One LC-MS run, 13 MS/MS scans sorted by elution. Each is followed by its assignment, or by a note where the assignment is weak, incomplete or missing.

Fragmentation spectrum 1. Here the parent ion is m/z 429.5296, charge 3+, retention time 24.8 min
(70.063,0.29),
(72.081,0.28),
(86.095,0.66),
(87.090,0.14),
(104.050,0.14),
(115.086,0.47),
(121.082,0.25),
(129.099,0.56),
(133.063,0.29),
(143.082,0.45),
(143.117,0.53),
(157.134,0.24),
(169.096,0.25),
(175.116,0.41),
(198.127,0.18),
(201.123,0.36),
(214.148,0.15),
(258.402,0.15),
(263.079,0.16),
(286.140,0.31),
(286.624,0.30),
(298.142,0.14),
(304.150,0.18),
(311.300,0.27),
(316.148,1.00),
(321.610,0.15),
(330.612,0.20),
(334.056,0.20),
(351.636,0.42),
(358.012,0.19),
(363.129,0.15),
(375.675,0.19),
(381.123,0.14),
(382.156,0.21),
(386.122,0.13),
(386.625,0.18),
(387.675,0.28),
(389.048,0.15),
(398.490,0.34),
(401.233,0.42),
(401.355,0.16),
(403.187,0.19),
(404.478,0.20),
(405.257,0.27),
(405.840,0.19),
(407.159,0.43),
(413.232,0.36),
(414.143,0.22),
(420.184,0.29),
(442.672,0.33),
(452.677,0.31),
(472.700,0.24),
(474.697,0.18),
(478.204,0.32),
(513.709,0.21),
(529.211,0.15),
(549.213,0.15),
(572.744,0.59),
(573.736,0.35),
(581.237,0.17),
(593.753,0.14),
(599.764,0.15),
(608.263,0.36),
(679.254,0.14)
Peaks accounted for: no ion series assigned
Call: none found

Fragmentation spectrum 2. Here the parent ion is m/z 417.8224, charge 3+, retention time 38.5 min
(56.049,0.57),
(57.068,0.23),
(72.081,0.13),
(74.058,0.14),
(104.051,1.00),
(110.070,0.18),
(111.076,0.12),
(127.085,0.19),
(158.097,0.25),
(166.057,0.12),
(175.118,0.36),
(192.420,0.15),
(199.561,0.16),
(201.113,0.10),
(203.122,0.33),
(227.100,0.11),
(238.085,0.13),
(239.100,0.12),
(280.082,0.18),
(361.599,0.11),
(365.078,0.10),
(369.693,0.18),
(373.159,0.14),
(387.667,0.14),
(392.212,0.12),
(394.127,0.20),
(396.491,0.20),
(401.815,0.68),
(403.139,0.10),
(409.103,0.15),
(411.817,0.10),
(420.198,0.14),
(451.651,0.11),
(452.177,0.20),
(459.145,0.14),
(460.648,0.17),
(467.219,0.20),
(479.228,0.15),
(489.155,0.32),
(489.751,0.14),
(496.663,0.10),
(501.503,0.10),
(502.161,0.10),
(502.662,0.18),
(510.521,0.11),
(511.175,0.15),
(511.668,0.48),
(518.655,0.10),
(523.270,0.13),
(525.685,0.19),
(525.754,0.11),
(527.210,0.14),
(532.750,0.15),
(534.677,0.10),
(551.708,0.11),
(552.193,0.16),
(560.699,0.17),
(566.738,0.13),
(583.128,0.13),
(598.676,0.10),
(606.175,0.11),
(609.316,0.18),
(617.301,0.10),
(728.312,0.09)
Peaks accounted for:
* 175.118 = y1+ +R
* 403.139 = y7++
* 460.648 = y8++ +D
* 511.175 = y9++ +T
* 560.699 = y10++ +V
* 394.127 = y7-H2O++
* 451.651 = y8-H2O++
* 502.161 = y9-H2O++
* 502.662 = y9-NH3++
* 551.708 = y10-H2O++
* 552.193 = y10-NH3++
* 203.122 = a2+
* 411.817 = precursor-H2O+++
* 72.081 = Imm-V
* 104.051 = Imm-M
Call: MVTDMSGMADR and a calcium ion in place of two protons (+37.947 Da), position not fixed by the fragments [90%]

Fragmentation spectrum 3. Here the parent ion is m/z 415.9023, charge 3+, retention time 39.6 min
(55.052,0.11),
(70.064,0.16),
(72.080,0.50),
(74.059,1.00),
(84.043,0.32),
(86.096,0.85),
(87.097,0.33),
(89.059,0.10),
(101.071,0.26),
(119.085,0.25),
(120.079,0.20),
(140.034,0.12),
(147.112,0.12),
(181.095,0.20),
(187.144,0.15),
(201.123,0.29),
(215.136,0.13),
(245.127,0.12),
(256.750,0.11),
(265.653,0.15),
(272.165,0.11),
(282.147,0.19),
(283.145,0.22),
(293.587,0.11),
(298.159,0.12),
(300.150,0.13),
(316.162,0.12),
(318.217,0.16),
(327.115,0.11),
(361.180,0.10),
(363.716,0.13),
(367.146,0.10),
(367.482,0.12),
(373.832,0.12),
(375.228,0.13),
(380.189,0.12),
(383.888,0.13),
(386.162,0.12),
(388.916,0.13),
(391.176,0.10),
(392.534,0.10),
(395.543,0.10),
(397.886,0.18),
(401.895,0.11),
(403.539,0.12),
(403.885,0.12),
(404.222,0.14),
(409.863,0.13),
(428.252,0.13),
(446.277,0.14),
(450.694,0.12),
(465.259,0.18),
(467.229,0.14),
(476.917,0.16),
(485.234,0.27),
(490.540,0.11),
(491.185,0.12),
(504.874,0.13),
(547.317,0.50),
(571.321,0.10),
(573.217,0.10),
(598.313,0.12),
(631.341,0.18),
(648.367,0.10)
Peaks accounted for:
* 147.112 = y1+ +K
* 74.059 = y1++
* 318.217 = y2+ +K(+43.01)
* 446.277 = y3+ +Q
* 547.317 = y4+ +T
* 648.367 = y5+ +T
* 485.234 = b5+
* 598.313 = b6+ +L
* 265.653 = y4-NH3++
* 631.341 = y5-NH3+
* 465.259 = y8-H2O++
* 282.147 = b3-NH3+
* 467.229 = b5-H2O+
* 101.071 = a1+
* 84.043 = Imm-Q-NH3
* 86.096 = Imm-L/I
Call: QGIADLTTQK(+43.01)K [55%]; alternatively QGIADLTTQKK(+43.01) [35%]
Too few site-determining ions to place the modification firmly.

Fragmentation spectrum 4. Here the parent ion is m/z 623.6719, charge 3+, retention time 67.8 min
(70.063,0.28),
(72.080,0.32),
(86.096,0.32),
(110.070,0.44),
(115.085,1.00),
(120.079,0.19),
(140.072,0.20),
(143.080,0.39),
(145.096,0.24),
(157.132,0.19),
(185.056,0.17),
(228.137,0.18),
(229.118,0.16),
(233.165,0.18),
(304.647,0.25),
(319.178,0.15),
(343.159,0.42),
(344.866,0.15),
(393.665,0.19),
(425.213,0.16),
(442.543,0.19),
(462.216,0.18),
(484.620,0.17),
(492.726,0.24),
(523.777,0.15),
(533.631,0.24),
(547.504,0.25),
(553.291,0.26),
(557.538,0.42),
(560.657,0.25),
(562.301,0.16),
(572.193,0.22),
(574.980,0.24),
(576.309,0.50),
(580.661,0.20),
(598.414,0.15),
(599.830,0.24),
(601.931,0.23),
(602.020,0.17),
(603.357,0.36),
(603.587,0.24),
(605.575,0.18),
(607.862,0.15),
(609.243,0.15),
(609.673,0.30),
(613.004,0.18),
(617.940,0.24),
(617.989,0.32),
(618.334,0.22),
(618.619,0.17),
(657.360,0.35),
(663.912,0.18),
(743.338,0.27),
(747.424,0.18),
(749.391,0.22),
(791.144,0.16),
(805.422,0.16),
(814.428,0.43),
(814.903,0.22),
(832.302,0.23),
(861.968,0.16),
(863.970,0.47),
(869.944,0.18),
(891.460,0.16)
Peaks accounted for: no ion series assigned
Call: none found

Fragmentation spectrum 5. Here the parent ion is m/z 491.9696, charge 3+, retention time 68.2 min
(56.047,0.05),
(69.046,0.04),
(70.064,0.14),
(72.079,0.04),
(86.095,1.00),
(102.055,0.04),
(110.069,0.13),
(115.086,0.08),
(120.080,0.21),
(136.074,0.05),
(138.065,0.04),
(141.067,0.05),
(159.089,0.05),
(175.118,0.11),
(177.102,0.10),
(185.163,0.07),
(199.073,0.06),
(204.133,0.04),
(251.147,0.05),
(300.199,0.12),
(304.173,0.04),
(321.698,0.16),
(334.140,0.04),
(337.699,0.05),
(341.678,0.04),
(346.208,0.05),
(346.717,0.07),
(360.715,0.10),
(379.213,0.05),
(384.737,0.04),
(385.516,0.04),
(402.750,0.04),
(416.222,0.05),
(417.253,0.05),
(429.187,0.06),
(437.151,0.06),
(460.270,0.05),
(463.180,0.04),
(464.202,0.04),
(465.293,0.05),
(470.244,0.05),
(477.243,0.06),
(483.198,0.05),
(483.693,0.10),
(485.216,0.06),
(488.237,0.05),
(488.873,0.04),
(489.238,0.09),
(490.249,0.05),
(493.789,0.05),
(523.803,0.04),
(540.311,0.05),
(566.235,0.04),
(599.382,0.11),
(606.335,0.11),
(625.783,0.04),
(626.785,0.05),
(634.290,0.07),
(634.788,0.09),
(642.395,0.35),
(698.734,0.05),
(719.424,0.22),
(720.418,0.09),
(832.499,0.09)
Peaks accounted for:
* 642.395 = y6+
* 321.698 = y6++
* 251.147 = b2+ +LH
* 379.213 = b3+ +Q
* 606.335 = b5+ +LN
* 719.424 = b6+ +L
* 832.499 = b7+ +L
* 493.789 = b9++ +PG
* 70.064 = Imm-P
* 86.095 = Imm-L/I
* 110.069 = Imm-H
Call: LHQLNLLPGIGKK(+43.01) [65%]; alternatively LHQLNLLPGIGK(+43.01)K [25%]
Too few site-determining ions to place the modification firmly.

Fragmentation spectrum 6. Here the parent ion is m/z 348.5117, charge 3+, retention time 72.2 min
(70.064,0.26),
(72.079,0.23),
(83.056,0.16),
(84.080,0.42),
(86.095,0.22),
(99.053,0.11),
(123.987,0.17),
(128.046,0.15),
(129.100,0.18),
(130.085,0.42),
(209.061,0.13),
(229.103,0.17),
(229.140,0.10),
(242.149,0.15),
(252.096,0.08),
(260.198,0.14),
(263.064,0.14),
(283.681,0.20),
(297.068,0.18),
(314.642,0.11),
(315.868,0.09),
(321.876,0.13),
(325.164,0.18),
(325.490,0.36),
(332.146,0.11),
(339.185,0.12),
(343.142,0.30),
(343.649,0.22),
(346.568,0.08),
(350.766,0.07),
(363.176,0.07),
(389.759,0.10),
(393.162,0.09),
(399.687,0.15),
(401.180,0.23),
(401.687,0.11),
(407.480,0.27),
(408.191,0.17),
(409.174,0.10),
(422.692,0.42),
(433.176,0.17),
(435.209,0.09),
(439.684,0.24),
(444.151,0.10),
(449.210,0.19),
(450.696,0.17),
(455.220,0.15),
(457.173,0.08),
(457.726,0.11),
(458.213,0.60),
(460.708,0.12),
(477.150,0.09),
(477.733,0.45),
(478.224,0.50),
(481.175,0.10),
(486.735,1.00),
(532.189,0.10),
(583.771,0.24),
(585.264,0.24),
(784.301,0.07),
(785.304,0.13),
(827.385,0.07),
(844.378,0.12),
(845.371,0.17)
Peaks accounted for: no ion series assigned
Call: no confident match

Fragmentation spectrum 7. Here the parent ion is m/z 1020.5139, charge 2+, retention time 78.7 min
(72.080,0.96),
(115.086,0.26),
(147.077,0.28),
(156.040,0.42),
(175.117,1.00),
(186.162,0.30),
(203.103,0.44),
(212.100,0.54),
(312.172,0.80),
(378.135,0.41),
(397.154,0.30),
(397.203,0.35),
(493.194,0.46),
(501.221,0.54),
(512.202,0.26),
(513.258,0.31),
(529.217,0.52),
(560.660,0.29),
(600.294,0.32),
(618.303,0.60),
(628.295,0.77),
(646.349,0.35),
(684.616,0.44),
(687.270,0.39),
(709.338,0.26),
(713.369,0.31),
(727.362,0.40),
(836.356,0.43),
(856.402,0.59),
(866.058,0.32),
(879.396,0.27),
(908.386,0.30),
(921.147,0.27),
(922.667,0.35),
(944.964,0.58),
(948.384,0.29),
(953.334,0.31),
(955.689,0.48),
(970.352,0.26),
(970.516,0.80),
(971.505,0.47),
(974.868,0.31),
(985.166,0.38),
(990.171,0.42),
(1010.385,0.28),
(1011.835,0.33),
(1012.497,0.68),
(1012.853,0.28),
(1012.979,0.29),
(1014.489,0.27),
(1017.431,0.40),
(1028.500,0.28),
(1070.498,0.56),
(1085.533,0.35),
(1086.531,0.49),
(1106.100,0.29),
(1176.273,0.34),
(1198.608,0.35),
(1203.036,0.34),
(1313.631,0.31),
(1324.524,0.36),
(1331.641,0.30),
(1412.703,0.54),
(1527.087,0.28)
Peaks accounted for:
* 175.117 = y1+ +R
* 312.172 = y2+ +H
* 970.516 = y8+
* 1085.533 = y9+ +D
* 1198.608 = y10+ +L
* 1313.631 = y11+ +D
* 1412.703 = y12+ +V
* 529.217 = b5+
* 628.295 = b6+ +V
* 727.362 = b7+ +V
* 1070.498 = b10+ +DLD
* 512.202 = b5-NH3+
* 709.338 = b7-H2O+
* 600.294 = a6+
* 72.080 = Imm-V
Call: VDGEQVVDLDPDIGYLHR [90%]

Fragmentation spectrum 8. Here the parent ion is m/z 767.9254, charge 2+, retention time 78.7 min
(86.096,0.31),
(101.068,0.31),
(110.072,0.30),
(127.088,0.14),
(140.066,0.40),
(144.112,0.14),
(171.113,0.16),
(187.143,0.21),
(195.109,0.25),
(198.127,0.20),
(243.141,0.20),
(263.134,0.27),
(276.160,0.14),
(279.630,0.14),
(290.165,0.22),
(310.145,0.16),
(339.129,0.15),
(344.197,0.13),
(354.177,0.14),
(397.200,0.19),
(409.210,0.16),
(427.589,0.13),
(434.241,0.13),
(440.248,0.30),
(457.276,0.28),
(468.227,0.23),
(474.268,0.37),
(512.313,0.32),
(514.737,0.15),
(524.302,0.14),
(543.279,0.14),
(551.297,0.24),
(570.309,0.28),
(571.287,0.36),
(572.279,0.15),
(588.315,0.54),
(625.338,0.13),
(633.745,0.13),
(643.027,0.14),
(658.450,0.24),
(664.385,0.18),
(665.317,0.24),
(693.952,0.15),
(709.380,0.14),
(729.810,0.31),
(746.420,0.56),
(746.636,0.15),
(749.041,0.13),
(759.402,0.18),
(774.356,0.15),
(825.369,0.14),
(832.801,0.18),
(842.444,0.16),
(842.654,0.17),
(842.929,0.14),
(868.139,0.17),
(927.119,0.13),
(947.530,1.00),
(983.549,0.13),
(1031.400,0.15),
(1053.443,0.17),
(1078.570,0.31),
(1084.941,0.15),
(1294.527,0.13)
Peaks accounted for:
* 551.297 = y5+
* 947.530 = y9+
* 474.268 = y9++
* 1078.570 = y10+ +M
* 625.338 = y11++ +K(+43.01)
* 457.276 = b4+
* 588.315 = b5+ +M
* 746.420 = y7-NH3+
* 440.248 = b4-NH3+
* 570.309 = b5-H2O+
* 571.287 = b5-NH3+
* 187.143 = a2+
* 86.096 = Imm-L/I
Call: ITAK(+43.01)MPSVLAAYAR [20%]; alternatively (+43.01)-ITAKMPSVLAAYAR [20%]; alternatively none of these [60%]
Too few site-determining ions to place the modification firmly.

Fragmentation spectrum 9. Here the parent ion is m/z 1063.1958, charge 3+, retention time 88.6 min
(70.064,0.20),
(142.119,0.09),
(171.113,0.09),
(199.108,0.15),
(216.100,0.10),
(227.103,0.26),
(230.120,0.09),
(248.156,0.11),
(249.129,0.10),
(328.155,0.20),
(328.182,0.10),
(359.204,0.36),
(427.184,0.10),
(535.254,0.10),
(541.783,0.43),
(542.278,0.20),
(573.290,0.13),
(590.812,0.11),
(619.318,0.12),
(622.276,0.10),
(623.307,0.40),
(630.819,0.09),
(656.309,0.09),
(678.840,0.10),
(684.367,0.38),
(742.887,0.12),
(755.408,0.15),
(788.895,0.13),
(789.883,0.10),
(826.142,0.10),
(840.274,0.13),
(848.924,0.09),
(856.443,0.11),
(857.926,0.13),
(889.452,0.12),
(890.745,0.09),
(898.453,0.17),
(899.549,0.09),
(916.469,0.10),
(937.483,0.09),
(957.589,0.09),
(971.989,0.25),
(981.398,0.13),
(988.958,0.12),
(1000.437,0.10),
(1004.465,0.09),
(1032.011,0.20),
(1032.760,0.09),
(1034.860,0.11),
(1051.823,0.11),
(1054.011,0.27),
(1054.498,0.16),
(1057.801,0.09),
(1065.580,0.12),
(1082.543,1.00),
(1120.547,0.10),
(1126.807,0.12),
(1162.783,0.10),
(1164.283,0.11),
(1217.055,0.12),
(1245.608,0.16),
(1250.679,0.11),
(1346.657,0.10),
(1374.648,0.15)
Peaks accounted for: no ion series assigned
Call: no confident match

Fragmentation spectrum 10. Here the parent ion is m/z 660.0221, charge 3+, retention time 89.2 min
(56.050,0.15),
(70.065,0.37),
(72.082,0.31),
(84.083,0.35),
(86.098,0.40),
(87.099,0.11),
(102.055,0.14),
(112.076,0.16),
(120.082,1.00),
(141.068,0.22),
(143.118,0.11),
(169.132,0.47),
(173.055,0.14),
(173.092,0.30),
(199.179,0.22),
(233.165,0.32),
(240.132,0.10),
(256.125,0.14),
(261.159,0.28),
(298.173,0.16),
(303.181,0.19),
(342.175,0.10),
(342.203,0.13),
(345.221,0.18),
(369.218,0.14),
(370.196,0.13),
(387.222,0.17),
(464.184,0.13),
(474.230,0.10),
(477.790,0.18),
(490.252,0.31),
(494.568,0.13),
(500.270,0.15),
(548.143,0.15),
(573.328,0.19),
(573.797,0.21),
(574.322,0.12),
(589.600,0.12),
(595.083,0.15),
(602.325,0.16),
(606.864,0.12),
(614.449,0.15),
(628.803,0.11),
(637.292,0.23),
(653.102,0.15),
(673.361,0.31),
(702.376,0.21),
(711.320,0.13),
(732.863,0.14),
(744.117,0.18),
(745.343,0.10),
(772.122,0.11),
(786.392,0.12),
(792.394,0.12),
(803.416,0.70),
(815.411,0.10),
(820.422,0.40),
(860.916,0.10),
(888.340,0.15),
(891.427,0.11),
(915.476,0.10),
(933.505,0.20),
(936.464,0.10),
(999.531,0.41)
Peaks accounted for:
* 345.221 = y3+ +LGR
* 573.328 = y5+ +DL
* 702.376 = y6+ +E
* 803.416 = y7+ +T
* 999.531 = y9+ +PV
* 500.270 = y9++
* 573.797 = y10++ +M(+15.99)
* 261.159 = b2+ +FL
* 490.252 = b8++
* 786.392 = y7-NH3+
* 815.411 = b7-NH3+
* 233.165 = a2+
* 298.173 = PVT internal
* 70.065 = Imm-P
* 72.082 = Imm-V
* 86.098 = Imm-L/I
* 102.055 = Imm-E
* 120.082 = Imm-F
Call: FLGETLK(+43.01)M(+15.99)PVTEDLLGR [40%]; alternatively none of these [60%]

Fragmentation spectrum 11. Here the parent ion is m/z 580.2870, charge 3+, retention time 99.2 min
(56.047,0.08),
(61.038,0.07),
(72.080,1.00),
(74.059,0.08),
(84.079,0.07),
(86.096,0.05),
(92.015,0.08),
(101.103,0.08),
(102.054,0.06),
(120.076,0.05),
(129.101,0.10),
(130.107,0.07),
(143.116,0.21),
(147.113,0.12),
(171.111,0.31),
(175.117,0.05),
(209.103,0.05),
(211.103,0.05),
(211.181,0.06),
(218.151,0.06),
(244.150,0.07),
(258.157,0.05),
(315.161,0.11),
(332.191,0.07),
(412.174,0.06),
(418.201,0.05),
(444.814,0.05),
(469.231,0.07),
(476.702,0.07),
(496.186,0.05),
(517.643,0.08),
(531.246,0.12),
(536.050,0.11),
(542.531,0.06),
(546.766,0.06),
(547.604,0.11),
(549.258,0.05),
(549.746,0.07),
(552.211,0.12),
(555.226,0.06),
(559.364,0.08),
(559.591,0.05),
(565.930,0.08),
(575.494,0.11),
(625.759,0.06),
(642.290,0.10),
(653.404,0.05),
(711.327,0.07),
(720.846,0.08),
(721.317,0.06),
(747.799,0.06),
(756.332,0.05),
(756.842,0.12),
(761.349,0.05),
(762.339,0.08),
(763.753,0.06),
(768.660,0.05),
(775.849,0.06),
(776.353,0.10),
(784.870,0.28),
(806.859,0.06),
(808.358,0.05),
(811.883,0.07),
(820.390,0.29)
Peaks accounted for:
* 147.113 = y1+ +K
* 74.059 = y1++
* 218.151 = y2+ +A
* 332.191 = y3+ +N
* 784.870 = y13++
* 820.390 = y14++ +A
* 171.111 = b2+ +VA
* 129.101 = y1-H2O+
* 315.161 = y3-NH3+
* 776.353 = y13-NH3++
* 811.883 = y14-NH3++
* 143.116 = a2+
* 72.080 = Imm-V
* 84.079 = Imm-K-NH3
* 86.096 = Imm-L/I
* 102.054 = Imm-E
Call: VAELEELETELLNAK with a calcium ion in place of two protons (+37.947 Da); the site is not settled [25%]; alternatively none of these [75%]

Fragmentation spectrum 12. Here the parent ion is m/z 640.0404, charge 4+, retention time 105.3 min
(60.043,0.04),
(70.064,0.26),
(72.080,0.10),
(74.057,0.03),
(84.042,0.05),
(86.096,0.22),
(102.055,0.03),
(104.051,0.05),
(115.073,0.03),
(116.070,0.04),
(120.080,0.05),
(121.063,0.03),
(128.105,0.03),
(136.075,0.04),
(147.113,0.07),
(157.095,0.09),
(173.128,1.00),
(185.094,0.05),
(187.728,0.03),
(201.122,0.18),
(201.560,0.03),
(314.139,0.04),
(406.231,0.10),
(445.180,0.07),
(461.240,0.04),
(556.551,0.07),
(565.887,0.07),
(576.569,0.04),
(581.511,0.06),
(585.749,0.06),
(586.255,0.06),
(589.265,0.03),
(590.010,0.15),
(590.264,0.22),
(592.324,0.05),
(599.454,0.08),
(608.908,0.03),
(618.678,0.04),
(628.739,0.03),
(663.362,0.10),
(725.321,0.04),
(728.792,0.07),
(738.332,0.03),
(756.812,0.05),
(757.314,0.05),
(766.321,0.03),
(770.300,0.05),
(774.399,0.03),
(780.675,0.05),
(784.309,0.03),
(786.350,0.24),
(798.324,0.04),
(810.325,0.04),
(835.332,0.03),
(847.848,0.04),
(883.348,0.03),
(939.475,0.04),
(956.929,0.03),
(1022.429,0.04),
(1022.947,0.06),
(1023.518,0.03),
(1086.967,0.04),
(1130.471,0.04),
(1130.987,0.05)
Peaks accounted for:
* 147.113 = y1+ +K
* 406.231 = y4+ +STA
* 592.324 = y6+ +SV
* 663.362 = y7+ +A
* 756.812 = y13++
* 956.929 = y17++
* 1022.429 = y18++ +M
* 1086.967 = y19++ +E
* 1130.471 = y20++ +S
* 590.010 = y21++++ +P
* 201.122 = b2+ +SL
* 774.399 = y8-NH3+
* 461.240 = y9-NH3++
* 173.128 = a2+
* 60.043 = Imm-S
* 70.064 = Imm-P
* 72.080 = Imm-V
* 86.096 = Imm-L/I
* 102.055 = Imm-E
* 104.051 = Imm-M
* 120.080 = Imm-F
* 136.075 = Imm-Y
* 590.264 = y21++++ isotope
* 757.314 = y13++ isotope
Call: SLPSEMVSTIEDEYFQASVSTAK with a calcium ion in place of two protons (+37.947 Da) (unlocalised) [40%]; alternatively none of these [60%]

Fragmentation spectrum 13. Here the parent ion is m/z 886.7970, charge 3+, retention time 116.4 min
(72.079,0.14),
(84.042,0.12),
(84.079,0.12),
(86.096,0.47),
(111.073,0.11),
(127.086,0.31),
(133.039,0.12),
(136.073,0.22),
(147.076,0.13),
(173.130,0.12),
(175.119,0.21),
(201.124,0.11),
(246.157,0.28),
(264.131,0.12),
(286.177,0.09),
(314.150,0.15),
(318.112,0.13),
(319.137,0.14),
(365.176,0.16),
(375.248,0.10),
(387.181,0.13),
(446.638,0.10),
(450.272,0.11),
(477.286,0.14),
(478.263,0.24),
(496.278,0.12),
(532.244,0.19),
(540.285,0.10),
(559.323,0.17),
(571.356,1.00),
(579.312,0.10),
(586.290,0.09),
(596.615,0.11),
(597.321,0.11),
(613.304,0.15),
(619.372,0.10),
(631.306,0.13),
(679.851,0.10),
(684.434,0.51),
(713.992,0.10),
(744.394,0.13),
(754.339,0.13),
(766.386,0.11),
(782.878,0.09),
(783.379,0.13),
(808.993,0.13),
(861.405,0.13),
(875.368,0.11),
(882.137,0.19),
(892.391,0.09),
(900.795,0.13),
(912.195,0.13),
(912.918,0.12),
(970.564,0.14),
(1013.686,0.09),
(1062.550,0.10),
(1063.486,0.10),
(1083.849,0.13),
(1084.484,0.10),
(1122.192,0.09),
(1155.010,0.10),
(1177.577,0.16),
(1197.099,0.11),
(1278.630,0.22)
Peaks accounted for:
* 175.119 = y1+ +R
* 571.356 = y5+
* 286.177 = y5++
* 684.434 = y6+ +L
* 970.564 = y8+ +DK(+43.01)
* 679.851 = y11++ +C(+57.02)DL
* 318.112 = b3+ +MAD
* 532.244 = b5+ +LT
* 631.306 = b6+ +V
* 744.394 = b7+ +L
* 613.304 = b6-H2O+
* 1177.577 = b21-NH3++
* 72.079 = Imm-V
* 86.096 = Imm-L/I
Call: MADLTVLEEQGLC(+57.02)DLDK(+43.01)LPVSIR [40%]; alternatively none of these [60%]

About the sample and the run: Taxon: Haloferax mediterranei ATCC 33500. Experimental condition: strain: R-4 (ATCC 33500); material: membrane fraction (detergent micelles); genotype: wild type; treatment: anaerobic with 50 mM nitrate (denitrifying); time: 6 days anaerobic incubation; medium: 20% salt water with 0.5% yeast extract; extract: Triton X-100 solubilised membrane proteins; method: reversed-phase peptide LC, positive ESI QTOF, Auto MS/MS. Protease for the digest: trypsin. The spectra were recorded with CID fragmentation.